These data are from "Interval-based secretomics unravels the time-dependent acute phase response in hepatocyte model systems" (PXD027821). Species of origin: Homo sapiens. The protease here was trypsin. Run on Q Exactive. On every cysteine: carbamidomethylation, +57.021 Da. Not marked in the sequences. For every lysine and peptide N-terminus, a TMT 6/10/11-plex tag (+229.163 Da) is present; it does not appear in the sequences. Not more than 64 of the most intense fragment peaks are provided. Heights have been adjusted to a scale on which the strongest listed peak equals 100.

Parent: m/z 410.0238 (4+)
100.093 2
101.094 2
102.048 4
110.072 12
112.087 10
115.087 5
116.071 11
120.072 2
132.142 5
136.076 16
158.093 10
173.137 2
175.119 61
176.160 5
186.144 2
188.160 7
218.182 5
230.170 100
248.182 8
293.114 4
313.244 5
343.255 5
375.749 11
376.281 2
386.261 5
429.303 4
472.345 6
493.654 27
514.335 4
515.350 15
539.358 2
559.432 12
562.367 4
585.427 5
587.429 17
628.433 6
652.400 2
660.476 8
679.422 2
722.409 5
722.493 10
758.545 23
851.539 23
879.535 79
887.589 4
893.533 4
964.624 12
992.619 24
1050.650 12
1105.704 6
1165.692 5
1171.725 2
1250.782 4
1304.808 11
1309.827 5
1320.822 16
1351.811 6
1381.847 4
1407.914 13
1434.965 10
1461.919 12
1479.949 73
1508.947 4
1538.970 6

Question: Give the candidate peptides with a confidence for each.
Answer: KYEIIKR
How sure: 99%

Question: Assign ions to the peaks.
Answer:
imm R-NH3	112.087
imm Y	136.076
y1-NH3	158.093
y1	175.119
tag ion	230.170
int(YE)	293.114
b2++	375.749
y2-NH3	515.350
a1	559.432
b1	587.429
y3-NH3	628.433
a2	722.493
y4	758.545
a3	851.539
b3	879.535
y5	887.589
a4	964.624
b4	992.619
y6	1050.650
b5	1105.704

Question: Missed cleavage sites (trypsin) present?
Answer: 2 missed, following K1 and K6.